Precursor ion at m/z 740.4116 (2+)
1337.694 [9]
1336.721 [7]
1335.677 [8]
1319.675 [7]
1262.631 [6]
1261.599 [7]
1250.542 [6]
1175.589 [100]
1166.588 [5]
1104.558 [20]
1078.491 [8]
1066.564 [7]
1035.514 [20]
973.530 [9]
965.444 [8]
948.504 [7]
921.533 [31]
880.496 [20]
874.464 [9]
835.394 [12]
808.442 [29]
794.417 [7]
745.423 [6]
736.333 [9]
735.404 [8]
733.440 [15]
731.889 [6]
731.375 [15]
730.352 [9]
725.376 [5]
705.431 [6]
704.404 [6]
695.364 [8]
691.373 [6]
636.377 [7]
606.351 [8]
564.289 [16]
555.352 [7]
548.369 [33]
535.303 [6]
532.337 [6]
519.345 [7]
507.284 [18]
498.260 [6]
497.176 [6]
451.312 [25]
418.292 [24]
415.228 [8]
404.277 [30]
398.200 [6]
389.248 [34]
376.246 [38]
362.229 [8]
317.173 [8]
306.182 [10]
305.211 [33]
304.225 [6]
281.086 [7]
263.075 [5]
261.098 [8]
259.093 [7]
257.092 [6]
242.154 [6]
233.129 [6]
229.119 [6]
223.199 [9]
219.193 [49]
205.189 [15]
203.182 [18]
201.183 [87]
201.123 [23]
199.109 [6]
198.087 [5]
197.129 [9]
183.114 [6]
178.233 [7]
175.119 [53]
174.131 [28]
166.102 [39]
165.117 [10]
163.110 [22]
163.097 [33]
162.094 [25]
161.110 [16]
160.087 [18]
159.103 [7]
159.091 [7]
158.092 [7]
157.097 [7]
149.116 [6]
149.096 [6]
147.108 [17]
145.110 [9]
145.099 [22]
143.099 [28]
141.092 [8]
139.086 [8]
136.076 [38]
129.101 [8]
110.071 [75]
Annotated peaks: 175.12: y1, 389.25: y3, 745.42: y6, 874.46: y7, 973.53: y8, 1104.56: y9, 376.25: b1, 507.28: b2, 606.35: b3, 735.40: b4, 158.09: y1-NH3, 1175.59: b8-NH3, 731.89: precursor-NH3(2+), 305.21: cleaved tag
Matches: {"[iTRAQ8plex]-AMVQ[Deamidated]QLDTLR": "near certain, 98%"}
Calculated monoisotopic mass: 1478.8070 Da; Precursor mass error: +1.1 ppm; Intensity explained: 22%; Cleavages seen: 6 of 9; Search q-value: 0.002; Protein: Apolipoprotein A-IV (APOA4, Q32PJ2); Protein positions: 317-326; Organism: Bos taurus; Neutral mass: 1478.809 Da; Order taken from the database: Q5-D7, T8-L9

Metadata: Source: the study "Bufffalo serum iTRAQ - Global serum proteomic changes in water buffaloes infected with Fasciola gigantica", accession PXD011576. Sample origin: Bos taurus. The study examines how infection with the liver fluke Fasciola gigantica changes the serum proteome of water buffaloes, in search of diagnostic biomarkers. Infected and mock-infected buffaloes were sampled at 3, 42 and 70 days post-infection, and pooled serum samples were compared by iTRAQ 8-plex labelling. Selected proteins were then validated by PRM. Recorded for this sample: material: serum; extract: abundant protein depletion (ProteoMiner), tryptic peptides. Digestion protease: trypsin. These are HCD spectra acquired on LTQ Orbitrap.